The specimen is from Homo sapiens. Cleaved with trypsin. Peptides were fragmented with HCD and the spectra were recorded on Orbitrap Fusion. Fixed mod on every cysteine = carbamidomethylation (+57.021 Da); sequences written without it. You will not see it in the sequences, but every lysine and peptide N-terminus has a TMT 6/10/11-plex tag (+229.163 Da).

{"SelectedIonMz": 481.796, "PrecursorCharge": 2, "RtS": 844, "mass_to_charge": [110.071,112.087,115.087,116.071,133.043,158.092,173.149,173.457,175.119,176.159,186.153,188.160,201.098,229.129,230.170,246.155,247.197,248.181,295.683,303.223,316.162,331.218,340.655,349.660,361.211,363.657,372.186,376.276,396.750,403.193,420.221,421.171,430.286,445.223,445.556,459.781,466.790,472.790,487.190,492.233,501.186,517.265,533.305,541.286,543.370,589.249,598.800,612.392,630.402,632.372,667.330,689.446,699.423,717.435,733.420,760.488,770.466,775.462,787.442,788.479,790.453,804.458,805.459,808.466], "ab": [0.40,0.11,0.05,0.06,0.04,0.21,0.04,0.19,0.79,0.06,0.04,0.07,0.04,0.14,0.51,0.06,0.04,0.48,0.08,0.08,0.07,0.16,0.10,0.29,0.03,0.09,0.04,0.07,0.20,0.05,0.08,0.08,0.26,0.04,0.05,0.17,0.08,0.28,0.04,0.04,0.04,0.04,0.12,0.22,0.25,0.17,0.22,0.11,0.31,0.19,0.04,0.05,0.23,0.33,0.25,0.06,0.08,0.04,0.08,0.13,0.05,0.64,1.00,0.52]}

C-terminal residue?
R, that is, arginine.

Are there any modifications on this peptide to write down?
No modifications to list.

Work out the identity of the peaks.
mz,ion
175.12,y1 +R
246.16,y2 +A
420.22,y4 +SS
533.31,y5 +L
632.37,y6 +V
331.22,b1 +T
430.29,b2 +V
543.37,b3 +L
630.40,b4 +S
717.44,b5 +S
788.48,b6 +A
158.09,y1-NH3
229.13,y2-NH3
316.16,y3-NH3
403.19,y4-NH3
612.39,b4-H2O
699.42,b5-H2O
770.47,b6-H2O
303.22,a1
472.79,p-H2O 2+
112.09,imm(R-NH3)
230.17,cleaved tag

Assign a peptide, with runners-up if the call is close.
1) TVLSSAR (firm)